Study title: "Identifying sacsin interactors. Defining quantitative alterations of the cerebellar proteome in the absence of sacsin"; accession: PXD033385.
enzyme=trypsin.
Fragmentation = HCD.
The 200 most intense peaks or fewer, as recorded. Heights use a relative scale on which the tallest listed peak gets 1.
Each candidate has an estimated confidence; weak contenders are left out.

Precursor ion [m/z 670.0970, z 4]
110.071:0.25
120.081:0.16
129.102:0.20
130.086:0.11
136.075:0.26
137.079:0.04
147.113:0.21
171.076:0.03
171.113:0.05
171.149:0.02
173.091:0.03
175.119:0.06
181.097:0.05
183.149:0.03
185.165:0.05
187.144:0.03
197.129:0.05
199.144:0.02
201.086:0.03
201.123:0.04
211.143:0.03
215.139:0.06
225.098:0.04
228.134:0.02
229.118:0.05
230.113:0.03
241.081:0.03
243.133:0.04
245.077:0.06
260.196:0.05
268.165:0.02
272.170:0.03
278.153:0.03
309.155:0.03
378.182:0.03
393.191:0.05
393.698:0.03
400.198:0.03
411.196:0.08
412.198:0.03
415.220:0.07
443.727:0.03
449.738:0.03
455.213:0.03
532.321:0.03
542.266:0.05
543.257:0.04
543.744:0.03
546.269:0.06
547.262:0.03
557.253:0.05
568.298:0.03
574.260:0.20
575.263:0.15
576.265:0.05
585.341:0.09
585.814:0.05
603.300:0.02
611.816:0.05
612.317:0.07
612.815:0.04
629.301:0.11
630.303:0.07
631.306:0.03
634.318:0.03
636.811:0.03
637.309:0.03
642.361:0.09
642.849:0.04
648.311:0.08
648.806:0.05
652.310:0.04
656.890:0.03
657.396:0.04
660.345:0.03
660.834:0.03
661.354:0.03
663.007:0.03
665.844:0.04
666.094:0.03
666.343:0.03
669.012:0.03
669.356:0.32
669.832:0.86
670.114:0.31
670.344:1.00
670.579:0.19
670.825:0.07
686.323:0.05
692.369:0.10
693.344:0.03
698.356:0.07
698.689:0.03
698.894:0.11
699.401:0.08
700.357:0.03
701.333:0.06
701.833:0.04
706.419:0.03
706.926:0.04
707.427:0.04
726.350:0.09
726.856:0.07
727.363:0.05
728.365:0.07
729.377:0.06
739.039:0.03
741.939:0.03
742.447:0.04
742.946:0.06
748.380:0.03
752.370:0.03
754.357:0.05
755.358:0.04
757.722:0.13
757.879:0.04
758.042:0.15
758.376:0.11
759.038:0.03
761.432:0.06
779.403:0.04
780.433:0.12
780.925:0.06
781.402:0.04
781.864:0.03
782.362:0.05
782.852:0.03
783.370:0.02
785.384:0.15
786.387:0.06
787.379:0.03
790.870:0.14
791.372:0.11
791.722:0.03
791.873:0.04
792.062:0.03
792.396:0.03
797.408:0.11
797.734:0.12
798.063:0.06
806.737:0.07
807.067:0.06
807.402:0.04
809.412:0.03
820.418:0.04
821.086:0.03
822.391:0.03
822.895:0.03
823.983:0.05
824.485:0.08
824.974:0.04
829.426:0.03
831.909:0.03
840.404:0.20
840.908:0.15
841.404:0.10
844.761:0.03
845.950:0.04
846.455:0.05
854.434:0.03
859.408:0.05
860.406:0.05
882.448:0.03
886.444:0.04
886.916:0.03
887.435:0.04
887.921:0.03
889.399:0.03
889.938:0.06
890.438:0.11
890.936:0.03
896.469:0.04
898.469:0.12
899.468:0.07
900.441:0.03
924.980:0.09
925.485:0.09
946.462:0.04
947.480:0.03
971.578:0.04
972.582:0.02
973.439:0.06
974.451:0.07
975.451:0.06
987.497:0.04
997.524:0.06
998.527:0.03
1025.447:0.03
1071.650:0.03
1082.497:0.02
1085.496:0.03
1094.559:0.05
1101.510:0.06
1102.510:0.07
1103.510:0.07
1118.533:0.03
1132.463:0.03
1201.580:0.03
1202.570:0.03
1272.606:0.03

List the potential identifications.
RLLSDDRSNILIYMTGHGGNGFLK (fairly confident)

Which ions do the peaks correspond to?
m/z 147.11: y1
m/z 260.20: y2
m/z 692.37: y7
m/z 829.43: y8
m/z 415.22: y8(2+)
m/z 886.44: y9
m/z 443.73: y9(2+)
m/z 987.50: y10
m/z 1118.53: y11
m/z 698.36: y19(3+)
m/z 585.34: b5
m/z 700.36: b6
m/z 585.81: b10(2+)
m/z 642.36: b11(2+)
m/z 698.89: b12(2+)
m/z 780.43: b13(2+)
m/z 845.95: b14(2+)
m/z 896.47: b15(2+)
m/z 924.98: b16(2+)
m/z 757.72: b21(3+)
m/z 806.74: b22(3+)
m/z 129.10: y1-H2O
m/z 130.09: y1-NH3
m/z 1101.51: y11-NH3
m/z 568.30: b5-NH3
m/z 665.84: precursor-NH3(4+)
m/z 110.07: immonium H
m/z 120.08: immonium F
m/z 136.08: immonium Y
m/z 137.08: immonium Y 13C
m/z 666.09: precursor-NH3(4+) 13C
m/z 666.34: precursor-NH3(4+) 13C2
m/z 698.69: y19(3+) 13C
m/z 699.40: b12(2+) 13C
m/z 807.07: b22(3+) 13C
m/z 807.40: b22(3+) 13C2
m/z 846.46: b14(2+) 13C
m/z 925.49: b16(2+) 13C
m/z 1102.51: y11-NH3 13C
m/z 1103.51: y11-NH3 13C2
Probably mixed in: HSSVYPTQEELEAVQNMVSHTER (4+), giving y1 175.12, b2 225.10, b4 411.20, y4 542.27, b5 574.26, y5 629.30, y6 728.37, y7 859.41